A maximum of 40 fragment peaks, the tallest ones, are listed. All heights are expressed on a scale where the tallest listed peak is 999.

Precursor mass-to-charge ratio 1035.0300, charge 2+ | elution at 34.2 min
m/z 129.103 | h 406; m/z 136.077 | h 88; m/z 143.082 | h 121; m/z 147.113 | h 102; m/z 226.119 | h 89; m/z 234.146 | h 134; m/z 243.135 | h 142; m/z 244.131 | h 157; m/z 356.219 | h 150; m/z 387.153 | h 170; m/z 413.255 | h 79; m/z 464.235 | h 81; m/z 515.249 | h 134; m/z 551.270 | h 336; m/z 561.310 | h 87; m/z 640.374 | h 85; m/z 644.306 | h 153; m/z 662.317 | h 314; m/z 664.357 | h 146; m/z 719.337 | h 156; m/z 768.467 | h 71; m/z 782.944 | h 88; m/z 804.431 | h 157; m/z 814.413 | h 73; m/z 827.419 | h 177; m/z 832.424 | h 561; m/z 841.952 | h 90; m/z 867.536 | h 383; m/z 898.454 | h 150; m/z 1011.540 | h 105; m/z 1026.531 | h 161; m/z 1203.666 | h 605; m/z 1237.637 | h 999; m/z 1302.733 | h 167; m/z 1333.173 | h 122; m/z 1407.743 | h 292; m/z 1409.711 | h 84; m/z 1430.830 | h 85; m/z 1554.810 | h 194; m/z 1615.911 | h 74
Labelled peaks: y1 +K (147.113), y2 +S (234.146), y4 +TE (464.235), y5 +S (551.270), y6 +I (664.357), y7 +Y (827.419), y8 +A (898.454), y9 +I (1011.540), y11 +PE (1237.637), y13 +GL (1407.743), y14 +F (1554.810), y15++ +K (841.952), b2 +AA (143.082), b4 +ED (387.153), b5 +K (515.249), b6 +F (662.317), b7 +G (719.337), b8 +L (832.424), y1-H2O (129.103), b6-H2O (644.306), b8-H2O (814.413), a3 (244.131), a8 (804.431), Imm-Y (136.077)
ID: AAEDKFGLPEIAYISTESK 99%
Formula: C93H145N21O32; Calculated monoisotopic mass: 2068.0365 Da; Error: +4.3 ppm; Bonds covered: 14 of 18; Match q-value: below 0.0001; Protein: Large ribosomal subunit protein uL3 (rpl3, Q6LX10); Precursor neutral mass: 2068.045 Da; Order taken from the database: E3-D4, P9-E10, T16-E17
Likely co-fragmented peptide: LEIVGQKVPVFAAETVEIK/2 at m/z 1035.60, with b2 (243.135), b3 (356.219), b7 (768.467), b8 (867.536), y11 (1203.666), y12 (1302.733), y13 (1430.830), y15 (1615.911)

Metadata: The study's record names Nitratidesulfovibrio vulgaris str. Hildenborough and Methanococcus maripaludis S2. Sample details: material: whole cells; medium: CCMA medium, anaerobic, 37 °C; time: stationary phase. Protease for the digest: trypsin. Which instrument and fragmentation? Orbitrap Exploris 480 and HCD.